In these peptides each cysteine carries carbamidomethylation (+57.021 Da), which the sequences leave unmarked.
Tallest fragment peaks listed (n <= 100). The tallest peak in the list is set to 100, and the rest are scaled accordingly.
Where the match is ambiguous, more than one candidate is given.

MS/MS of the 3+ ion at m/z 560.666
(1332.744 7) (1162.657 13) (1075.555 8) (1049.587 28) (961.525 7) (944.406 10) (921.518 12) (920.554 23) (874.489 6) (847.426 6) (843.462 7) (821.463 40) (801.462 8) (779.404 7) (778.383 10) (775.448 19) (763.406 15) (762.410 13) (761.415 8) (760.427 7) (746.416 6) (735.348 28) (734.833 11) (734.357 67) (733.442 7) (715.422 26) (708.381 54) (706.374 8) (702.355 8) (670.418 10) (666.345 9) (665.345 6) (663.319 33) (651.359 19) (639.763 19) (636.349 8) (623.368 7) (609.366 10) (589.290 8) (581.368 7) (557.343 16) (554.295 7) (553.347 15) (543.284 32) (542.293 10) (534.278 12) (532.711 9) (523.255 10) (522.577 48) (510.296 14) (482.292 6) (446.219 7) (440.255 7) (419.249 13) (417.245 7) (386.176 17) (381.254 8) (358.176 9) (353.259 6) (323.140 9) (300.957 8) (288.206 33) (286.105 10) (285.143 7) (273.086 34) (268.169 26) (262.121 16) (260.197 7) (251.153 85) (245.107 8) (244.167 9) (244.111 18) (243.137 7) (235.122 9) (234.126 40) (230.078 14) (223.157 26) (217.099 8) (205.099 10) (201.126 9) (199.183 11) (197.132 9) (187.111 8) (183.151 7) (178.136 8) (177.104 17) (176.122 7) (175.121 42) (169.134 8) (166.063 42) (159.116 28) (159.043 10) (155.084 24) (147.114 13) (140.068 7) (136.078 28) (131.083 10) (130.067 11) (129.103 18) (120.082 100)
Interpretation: LHPGLLEVLGPHLER, probability 99%
Modifications: none
Elemental formula: C77H126N22O20
Calculated mass: 1678.9519 Da
Share of listed intensity explained: 24%
Backbone bonds with an ion: 11 of 14
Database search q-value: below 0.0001
Protein's organism: Homo sapiens
Neutral mass: 1678.976 Da
Annotated peaks: {"b2+": 251.15, "y6+": 708.38, "y1+": 175.12, "y7+": 821.46, "y9+": 1049.59, "y13++": 715.42, "a2+": 223.16, "y5+": 651.36, "PGLLE internal": 510.30, "y10+": 1162.66, "PGLLEV internal": 609.37, "y3+": 417.25, "b7+": 760.43, "y1+ M+1": 176.12, "y12+": 1332.74, "b12-H2O++": 623.37, "y4+": 554.30}

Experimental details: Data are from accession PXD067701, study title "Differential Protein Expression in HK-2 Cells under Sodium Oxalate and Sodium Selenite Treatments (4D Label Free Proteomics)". Sample: Homo sapiens. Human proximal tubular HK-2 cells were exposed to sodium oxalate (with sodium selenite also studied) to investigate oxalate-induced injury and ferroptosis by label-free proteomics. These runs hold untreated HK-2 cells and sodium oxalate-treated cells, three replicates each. Recorded for this sample: strain: HK-2; material: cells. Digest: trypsin. Fragmentation was carried out by HCD, with Q Exactive as the instrument.